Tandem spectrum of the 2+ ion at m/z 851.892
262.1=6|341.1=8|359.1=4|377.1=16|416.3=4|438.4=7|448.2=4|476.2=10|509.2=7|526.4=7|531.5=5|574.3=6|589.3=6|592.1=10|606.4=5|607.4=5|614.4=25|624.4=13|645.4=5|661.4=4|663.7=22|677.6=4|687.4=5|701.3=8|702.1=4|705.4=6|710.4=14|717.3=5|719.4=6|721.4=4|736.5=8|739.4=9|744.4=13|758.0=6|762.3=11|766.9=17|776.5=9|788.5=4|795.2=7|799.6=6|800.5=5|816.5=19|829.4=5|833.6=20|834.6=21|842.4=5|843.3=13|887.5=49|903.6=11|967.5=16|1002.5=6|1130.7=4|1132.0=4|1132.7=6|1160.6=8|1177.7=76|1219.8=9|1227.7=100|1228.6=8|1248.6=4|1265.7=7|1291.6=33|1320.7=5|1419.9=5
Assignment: NFDVPQDPESYVHR
ID confidence: very high
Close rivals: none in contention
Mods: none
Backbone bonds with an ion: 8 of 13
Cleavage: one end was not made by the enzyme
Explained peaks: 262.1 b2, 359.1 b3-H2O, 377.1 b3, 448.2 a4, 476.2 b4, 574.3 y4, 614.4 y10(2+), 661.4 y5, 663.7 y11(2+), 701.3 b6, 721.4 y12(2+), 816.5 b7, 843.3 precursor-H2O(2+), 887.5 y7, 1002.5 y8, 1130.7 y9, 1227.7 y10, 1228.6 y10 iso1

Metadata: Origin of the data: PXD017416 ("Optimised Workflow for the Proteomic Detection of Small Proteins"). The sample analysed here came from Bacillus subtilis subsp. subtilis str. 168. Sample details: strain: 168 trp+; material: cells; extract: trypsin digest; method: LTQ Orbitrap Elite, CID. enzyme=trypsin. Frag. method: CID. Fragment tolerance: 0.5 m/z.